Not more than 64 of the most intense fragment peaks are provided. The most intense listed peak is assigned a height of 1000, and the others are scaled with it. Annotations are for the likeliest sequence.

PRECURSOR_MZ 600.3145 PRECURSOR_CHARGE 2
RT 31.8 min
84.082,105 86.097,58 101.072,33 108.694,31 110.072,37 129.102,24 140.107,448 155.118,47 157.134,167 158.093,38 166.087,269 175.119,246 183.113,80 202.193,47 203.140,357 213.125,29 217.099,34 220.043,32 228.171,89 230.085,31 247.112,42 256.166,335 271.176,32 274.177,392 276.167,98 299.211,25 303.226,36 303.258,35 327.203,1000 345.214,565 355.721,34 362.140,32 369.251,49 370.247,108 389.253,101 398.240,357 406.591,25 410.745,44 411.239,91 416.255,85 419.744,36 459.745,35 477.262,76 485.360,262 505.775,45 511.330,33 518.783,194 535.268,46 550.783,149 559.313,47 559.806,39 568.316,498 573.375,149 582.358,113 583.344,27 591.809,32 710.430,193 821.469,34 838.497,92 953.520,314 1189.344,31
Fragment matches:
y1 +R 175.119
y2 +T 276.167
y3 +L 389.253
y4 +K[Propionyl] 573.375
y5 +H 710.430
y5^2 355.721
y6 +Q 838.497
y6^2 419.744
y7 +D 953.520
y7^2 477.262
y8^2 +M[Oxidation] 550.783
b2 +VM[Oxidation] 247.112
b3 +D 362.140
y1-17 158.093
y6-17 821.469
y6-18^2 410.745
y6-17^2 411.239
y8-64^2 518.783
b2-64 183.113
precursor-64^2 568.316
precursor-17^2 591.809
immonium L/I 86.097
immonium Q 101.072
immonium H 110.072
Putative IDs:
* VM[Oxidation]DQHK[Propionyl]LTR | 0.90
PTMs: oxidation on M2 and propionylation on K6 | Elemental formula: C50H86N16O16S | Monoisotopic mass: 1198.6128 Da | Precursor error: +1.3 ppm | Bond coverage: 8 of 8 | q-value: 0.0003 | Species: Homo sapiens | Observed mass: 1198.614 Da

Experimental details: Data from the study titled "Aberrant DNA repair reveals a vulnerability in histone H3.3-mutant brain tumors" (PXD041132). Sample: Homo sapiens. Sample conditions: strain: U2OS; material: cells (histone gel bands from total extract). Proteolysis: trypsin. Spectra were recorded on Q Exactive HF using HCD fragmentation.